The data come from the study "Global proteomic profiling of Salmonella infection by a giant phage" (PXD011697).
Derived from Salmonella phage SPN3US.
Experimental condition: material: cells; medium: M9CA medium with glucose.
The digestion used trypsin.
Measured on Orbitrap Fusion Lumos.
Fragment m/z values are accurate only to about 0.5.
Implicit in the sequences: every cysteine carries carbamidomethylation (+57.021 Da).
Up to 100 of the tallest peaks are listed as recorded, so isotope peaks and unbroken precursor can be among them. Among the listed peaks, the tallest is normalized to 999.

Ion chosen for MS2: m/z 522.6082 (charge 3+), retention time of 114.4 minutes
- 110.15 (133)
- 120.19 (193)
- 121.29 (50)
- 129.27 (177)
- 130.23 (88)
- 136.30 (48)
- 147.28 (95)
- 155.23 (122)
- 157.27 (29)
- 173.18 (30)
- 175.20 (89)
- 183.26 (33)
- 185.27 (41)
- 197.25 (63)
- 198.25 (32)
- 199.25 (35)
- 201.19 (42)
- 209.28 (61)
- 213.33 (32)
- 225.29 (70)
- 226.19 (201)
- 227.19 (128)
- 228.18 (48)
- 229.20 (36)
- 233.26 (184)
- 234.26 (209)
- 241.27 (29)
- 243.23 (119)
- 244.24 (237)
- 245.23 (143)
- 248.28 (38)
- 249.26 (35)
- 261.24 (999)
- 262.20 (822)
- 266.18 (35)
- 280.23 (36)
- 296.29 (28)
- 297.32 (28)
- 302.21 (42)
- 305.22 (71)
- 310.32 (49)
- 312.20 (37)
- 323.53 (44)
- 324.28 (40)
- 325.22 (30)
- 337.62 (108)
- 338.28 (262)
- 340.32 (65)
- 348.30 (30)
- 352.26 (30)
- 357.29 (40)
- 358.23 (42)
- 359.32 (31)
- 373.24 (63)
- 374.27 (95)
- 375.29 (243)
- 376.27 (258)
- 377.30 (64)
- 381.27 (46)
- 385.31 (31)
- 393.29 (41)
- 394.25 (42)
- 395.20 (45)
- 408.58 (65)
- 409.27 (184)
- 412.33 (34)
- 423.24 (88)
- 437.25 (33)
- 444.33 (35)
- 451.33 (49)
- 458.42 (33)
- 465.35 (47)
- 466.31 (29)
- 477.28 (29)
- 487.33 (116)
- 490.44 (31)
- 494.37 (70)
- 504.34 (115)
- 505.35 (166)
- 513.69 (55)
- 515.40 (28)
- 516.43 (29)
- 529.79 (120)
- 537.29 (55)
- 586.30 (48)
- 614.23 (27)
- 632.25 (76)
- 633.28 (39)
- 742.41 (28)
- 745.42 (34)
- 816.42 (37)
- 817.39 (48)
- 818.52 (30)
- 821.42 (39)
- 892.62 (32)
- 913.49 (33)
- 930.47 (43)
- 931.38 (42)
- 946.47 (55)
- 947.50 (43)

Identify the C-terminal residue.
Lysine, symbol K.

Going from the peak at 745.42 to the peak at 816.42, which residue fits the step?
That is a gap of 71.00, so it matches alanine (A) (residue mass 71.04).

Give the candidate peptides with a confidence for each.
HQAEAHAAIEIFTK
Posterior probability: 99%

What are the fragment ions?
H immonium 110.15
F immonium 120.19
y1 147.28
b2 266.18
b6++ 337.62
y3 395.20
b10++ 529.79
b5 537.29
b7 745.42
b8 816.42
y7 821.42
y8 892.62

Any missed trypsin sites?
Count: 0.

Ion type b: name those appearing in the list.
b2, b5, b6, b7, b8 and b10.